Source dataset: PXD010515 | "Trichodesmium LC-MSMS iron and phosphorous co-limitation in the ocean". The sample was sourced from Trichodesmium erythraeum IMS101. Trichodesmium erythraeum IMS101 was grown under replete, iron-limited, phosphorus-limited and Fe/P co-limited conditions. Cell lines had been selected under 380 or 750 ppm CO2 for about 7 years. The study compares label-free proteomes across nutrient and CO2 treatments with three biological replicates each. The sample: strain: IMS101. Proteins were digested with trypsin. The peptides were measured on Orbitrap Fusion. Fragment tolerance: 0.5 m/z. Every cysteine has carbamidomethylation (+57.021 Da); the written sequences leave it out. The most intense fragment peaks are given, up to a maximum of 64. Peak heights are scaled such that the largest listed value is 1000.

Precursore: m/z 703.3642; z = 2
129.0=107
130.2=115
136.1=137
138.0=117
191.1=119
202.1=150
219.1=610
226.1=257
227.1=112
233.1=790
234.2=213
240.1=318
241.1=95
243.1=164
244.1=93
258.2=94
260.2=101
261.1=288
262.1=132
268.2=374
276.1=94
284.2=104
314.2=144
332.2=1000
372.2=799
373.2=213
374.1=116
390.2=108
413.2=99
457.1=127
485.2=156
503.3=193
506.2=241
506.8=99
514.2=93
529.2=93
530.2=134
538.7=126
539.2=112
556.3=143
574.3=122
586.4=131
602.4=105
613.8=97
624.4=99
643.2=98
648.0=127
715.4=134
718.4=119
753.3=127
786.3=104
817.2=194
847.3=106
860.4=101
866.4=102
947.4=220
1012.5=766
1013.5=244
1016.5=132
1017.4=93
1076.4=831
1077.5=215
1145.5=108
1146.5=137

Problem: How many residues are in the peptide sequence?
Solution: 12 residues.

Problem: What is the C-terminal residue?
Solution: Lysine [K].

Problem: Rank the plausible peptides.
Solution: FIEATEETLPQK, confident, 99%

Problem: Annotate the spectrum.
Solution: 129.0 y1-18 | 233.1 a2 | 243.1 b2-18 | 258.2 y2-17 | 261.1 b2 | 372.2 y3 | 373.2 y3 isotope | 390.2 b3 | 485.2 y4 | 586.4 y5 | 715.4 y6 | 1016.5 y9 | 1017.4 y9 isotope | 1145.5 y10